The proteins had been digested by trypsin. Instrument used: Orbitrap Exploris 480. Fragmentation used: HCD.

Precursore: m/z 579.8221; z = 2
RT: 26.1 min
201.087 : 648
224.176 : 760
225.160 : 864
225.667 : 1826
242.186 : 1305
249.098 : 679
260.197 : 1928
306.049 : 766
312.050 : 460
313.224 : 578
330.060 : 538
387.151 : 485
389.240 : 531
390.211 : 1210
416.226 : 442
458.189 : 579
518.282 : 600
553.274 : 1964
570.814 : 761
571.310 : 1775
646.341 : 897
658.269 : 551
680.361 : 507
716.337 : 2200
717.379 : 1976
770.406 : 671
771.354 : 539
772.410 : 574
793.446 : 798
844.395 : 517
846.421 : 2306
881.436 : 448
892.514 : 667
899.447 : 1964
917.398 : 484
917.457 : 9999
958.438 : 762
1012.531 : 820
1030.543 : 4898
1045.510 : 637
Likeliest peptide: KLAEAQEELK (99%)
Modifications: none
Molecular formula: C50H87N13O18
Theoretical neutral mass: 1157.6292 Da
Error: +0.4 ppm
Bonds covered: 9 of 9
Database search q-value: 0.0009
Residues the ladder does not order: none
Ions assigned:
201.087: internal AE
224.176: b2-H2O
225.160: b2-NH3
242.186: b2
260.197: y2
313.224: b3
387.151: internal QEE
389.240: y3
458.189: internal EAQE
518.282: y4
570.814: precursor-H2O++
571.310: precursor-NH3++
646.341: y5
717.379: y6
770.406: b7
846.421: y7
881.436: b8-H2O
899.447: b8
917.457: y8
1012.531: b9
1030.543: y9